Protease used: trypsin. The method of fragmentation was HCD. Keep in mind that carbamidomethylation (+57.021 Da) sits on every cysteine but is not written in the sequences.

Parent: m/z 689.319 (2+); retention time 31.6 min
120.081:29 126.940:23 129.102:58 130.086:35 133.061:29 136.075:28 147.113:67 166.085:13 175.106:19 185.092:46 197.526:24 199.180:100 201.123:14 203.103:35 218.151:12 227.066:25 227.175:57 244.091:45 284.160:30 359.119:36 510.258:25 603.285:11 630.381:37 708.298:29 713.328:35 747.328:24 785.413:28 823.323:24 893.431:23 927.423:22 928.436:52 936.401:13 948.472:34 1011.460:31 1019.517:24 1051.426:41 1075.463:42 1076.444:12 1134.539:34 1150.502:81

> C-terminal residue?
K, lysine.

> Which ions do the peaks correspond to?
y1: 147.113
y4: 510.258
y6: 785.413
y7: 948.472
y8: 1019.517
y9: 1134.539
b2: 244.091
b3: 359.119
y1-H2O: 129.102
y1-NH3: 130.086
b2-NH3: 227.066
imm. F: 120.081
imm. Y: 136.075

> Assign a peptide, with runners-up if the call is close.
DQDAYFKDFTK (prob. 99%)

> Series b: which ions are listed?
b2 and b3.

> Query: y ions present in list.
y1, y4, y6, y7, y8 and y9.

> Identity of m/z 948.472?
The peak at m/z 948.472 is y7: the last 7 residues (YFKDFTK), charge 1+.